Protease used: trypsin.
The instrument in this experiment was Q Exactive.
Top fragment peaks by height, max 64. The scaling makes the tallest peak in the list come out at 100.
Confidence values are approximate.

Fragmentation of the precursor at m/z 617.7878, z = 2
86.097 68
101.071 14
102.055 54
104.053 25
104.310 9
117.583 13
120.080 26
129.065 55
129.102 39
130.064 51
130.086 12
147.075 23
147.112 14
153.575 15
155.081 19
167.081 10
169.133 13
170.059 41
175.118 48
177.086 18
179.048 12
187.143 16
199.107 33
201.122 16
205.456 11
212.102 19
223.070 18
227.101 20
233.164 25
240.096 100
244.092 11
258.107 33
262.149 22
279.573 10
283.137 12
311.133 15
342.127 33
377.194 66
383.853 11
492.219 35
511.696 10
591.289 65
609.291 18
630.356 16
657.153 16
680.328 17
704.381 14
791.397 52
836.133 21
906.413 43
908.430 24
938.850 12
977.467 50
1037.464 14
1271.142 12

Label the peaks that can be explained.
y1 +R: 175.12
y3 +AM: 377.19
y4 +D: 492.22
y5 +V: 591.29
y7 +SI: 791.40
y9 +AD: 977.47
b2 +EQ: 258.11
b2-H2O: 240.10
b3-H2O: 311.13
a1: 102.06
int. SI: 201.12
L/I immonium: 86.10
Q immonium: 101.07
M immonium: 104.05

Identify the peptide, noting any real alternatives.
EQADSIVDAMR (99%)

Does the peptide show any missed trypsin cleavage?
No missed cleavages.

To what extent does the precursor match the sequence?
The deviation from the calculated m/z of 617.7903 is -4.0 ppm.

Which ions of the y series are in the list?
y1, y3, y4, y5, y7 and y9.